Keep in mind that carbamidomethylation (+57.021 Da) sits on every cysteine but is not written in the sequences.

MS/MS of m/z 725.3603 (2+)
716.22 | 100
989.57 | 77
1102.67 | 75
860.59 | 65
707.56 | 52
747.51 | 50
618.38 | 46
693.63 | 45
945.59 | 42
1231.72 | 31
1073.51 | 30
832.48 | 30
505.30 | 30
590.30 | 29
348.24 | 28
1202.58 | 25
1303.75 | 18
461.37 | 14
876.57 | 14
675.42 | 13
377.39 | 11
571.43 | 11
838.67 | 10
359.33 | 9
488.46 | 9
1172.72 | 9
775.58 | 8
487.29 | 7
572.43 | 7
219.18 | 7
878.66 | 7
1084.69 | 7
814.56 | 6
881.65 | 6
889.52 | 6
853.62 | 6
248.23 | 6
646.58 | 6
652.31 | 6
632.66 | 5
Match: M(+15.99)AELELELQETK (near certain, 99%)
Modifications: oxidation on M1 | Formula: C61H104N14O24S | Calculated monoisotopic mass: 1448.7069 Da | Mass error: -0.6 ppm | Cleavages seen: 10 of 11 | Observed mass: 1448.706 Da
Assigned peaks:
716.22 → prec-H2O(2+)
989.57 → y8
1102.67 → y9
860.59 → y7
747.51 → y6
618.38 → y5
945.59 → b8
1231.72 → y10
1073.51 → b9
832.48 → b7
505.30 → y4
590.30 → b5
348.24 → b3
1202.58 → b10
1303.75 → b11
461.37 → b4
675.42 → a6
377.39 → y3
359.33 → y3-H2O
487.29 → y4-H2O
219.18 → b2
1084.69 → y9-H2O
814.56 → b7-H2O
248.23 → y2

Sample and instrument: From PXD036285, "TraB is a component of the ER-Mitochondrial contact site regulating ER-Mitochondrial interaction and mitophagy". organism=Arabidopsis thaliana. Sample conditions: material: cell suspension culture; strain: PSB-D. Proteolytic enzyme: trypsin. Analysis was carried out on LTQ Orbitrap Velos. Low-resolution MS/MS; allow 0.5 m/z on fragment masses.